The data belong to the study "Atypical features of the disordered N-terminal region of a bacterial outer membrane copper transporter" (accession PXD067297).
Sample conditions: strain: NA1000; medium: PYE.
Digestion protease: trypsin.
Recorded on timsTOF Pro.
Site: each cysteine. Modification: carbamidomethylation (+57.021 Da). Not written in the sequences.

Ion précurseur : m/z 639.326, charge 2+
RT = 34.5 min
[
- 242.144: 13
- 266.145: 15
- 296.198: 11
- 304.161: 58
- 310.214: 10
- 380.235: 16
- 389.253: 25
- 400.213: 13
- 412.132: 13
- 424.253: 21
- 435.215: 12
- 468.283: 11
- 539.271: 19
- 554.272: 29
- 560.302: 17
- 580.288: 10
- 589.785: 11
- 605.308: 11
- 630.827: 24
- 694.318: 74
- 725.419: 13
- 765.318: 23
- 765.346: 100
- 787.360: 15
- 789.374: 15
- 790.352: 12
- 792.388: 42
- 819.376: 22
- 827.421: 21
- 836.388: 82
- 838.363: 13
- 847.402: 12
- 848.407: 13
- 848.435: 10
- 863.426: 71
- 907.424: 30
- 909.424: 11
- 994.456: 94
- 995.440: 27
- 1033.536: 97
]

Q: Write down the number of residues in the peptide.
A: Residue count: 12.

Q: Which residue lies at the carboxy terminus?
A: Glutamate [E].

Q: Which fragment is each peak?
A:
y6: 765.346
y9: 994.456
y7: 836.388
y5: 694.318
y2: 304.161
y8: 907.424
y10²⁺: 554.272
b9: 827.421
b5-H2O: 424.253

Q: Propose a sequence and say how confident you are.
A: GLISAAADQFRE (99%)

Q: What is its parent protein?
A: Polar localization protein TipN (tipN, A0A0H3C899), residues 451 to 462.

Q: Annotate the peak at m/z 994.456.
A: m/z 994.456 is y9: the last 9 residues (SAAADQFRE), charge 1+.

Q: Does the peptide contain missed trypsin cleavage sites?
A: 1 in total, after R11.

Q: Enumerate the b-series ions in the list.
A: b9.